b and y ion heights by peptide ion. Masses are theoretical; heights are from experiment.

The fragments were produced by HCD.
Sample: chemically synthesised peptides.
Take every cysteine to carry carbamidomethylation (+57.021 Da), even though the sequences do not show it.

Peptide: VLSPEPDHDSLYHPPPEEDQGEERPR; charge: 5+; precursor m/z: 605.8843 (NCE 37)
m/z 175.12 (I 11) "y1"
m/z 213.16 (I 32) "b2"
m/z 214.64 (I 4) "y3(2+)"
m/z 272.17 (I 15) "y2"
m/z 279.16 (I 11) "y4(2+)"
m/z 300.19 (I 6) "b3"
m/z 428.27 (I 6) "y3"
m/z 436.22 (I 36) "y7(2+)"
m/z 447.87 (I 15) "y11(3+)"
m/z 480.22 (I 45) "y12(3+)"
m/z 493.74 (I 6) "y8(2+)"
m/z 512.57 (I 26) "y13(3+)"
m/z 557.32 (I 9) "y4"
m/z 558.26 (I 13) "y9(2+)"
m/z 622.78 (I 11) "y10(2+)"
m/z 671.31 (I 83) "y11(2+)"
m/z 679.32 (I 4) "y17(3+)"
m/z 719.83 (I 92) "y12(2+)"
m/z 743.38 (I 4) "y6"
m/z 763.35 (I 4) "y19(3+)"
m/z 768.36 (I 100) "y13(2+)"
m/z 834.04 (I 6) "y21(3+)"
m/z 836.89 (I 6) "y14(2+)"
m/z 871.44 (I 17) "y7"
m/z 918.42 (I 2) "y15(2+)"
m/z 938.42 (I 4) "y24(3+)"
m/z 986.47 (I 2) "y8"
m/z 1018.48 (I 6) "y17(2+)"
m/z 1075.99 (I 4) "y18(2+)"
m/z 1115.51 (I 4) "y9"
m/z 1341.60 (I 6) "y11"

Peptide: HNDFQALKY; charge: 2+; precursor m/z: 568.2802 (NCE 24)
m/z 182.08 (I 5) "y1"
m/z 252.11 (I 10) "b2"
m/z 310.18 (I 34) "y2"
m/z 321.64 (I 2) "b5(2+)"
m/z 357.15 (I 6) "b6(2+)"
m/z 367.14 (I 6) "b3"
m/z 413.70 (I 2) "b7(2+)"
m/z 423.26 (I 5) "y3"
m/z 477.74 (I 4) "b8(2+)"
m/z 494.30 (I 3) "y4"
m/z 514.20 (I 2) "b4"
m/z 642.26 (I 10) "b5"
m/z 713.30 (I 28) "b6"
m/z 769.42 (I 5) "y6"
m/z 826.38 (I 100) "b7"
m/z 884.45 (I 10) "y7"
m/z 954.48 (I 5) "b8"
m/z 998.49 (I 22) "y8"

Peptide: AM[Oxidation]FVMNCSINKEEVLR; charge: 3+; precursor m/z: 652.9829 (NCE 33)
m/z 175.12 (I 19) "y1"
m/z 219.08 (I 68) "b2"
m/z 288.20 (I 6) "y2"
m/z 366.15 (I 25) "b3"
m/z 387.23 (I 3) "y6(2+)"
m/z 387.27 (I 9) "y3"
m/z 444.25 (I 8) "y7(2+)"
m/z 465.22 (I 3) "b4"
m/z 500.79 (I 2) "y8(2+)"
m/z 516.31 (I 16) "y4"
m/z 544.31 (I 11) "y9(2+)"
m/z 624.32 (I 15) "y10(2+)"
m/z 645.36 (I 24) "y5"
m/z 681.35 (I 47) "y11(2+)"
m/z 746.87 (I 100) "y12(2+)"
m/z 773.45 (I 11) "y6"
m/z 796.40 (I 55) "y13(2+)"
m/z 835.37 (I 1) "b14(2+)"
m/z 869.93 (I 90) "y14(2+)"
m/z 887.49 (I 29) "y7"
m/z 1000.58 (I 12) "y8"
m/z 1087.61 (I 19) "y9"
m/z 1247.64 (I 10) "y10"
m/z 1361.68 (I 10) "y11"
m/z 1492.72 (I 7) "y12"

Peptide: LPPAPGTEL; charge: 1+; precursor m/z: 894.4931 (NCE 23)
m/z 211.14 (I 7) "b2"
m/z 379.23 (I 10) "b4"
m/z 476.29 (I 2) "b5"
m/z 516.27 (I 100) "y5"
m/z 533.31 (I 3) "b6"
m/z 634.36 (I 6) "b7"
m/z 684.36 (I 32) "y7"
m/z 763.40 (I 17) "b8"
m/z 781.41 (I 43) "y8"

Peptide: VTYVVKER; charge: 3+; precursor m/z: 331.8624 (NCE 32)
m/z 175.12 (I 65) "y1"
m/z 201.12 (I 4) "b2"
m/z 266.17 (I 4) "y4(2+)"
m/z 304.16 (I 15) "y2"
m/z 315.70 (I 5) "y5(2+)"
m/z 364.19 (I 4) "b3"
m/z 397.23 (I 7) "y6(2+)"
m/z 432.26 (I 44) "y3"
m/z 447.76 (I 3) "y7(2+)"
m/z 531.32 (I 100) "y4"
m/z 630.39 (I 100) "y5"
m/z 793.46 (I 9) "y6"

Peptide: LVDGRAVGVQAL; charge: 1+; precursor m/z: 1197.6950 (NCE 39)
m/z 132.10 (I 9) "y1"
m/z 213.16 (I 15) "b2"
m/z 328.19 (I 6) "b3"
m/z 331.20 (I 8) "y3"
m/z 385.21 (I 7) "b4"
m/z 541.31 (I 35) "b5"
m/z 612.35 (I 6) "b6"
m/z 711.41 (I 8) "b7"
m/z 870.52 (I 100) "y9"
m/z 995.56 (I 6) "b10"
m/z 1084.61 (I 61) "y11"

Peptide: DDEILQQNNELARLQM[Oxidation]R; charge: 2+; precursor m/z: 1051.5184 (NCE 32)
m/z 175.12 (I 50) "y1"
m/z 231.06 (I 25) "b2"
m/z 360.10 (I 100) "b3"
m/z 473.19 (I 62) "b4"
m/z 586.27 (I 25) "b5"
m/z 936.49 (I 38) "y15(2+)"
m/z 994.00 (I 38) "y16(2+)"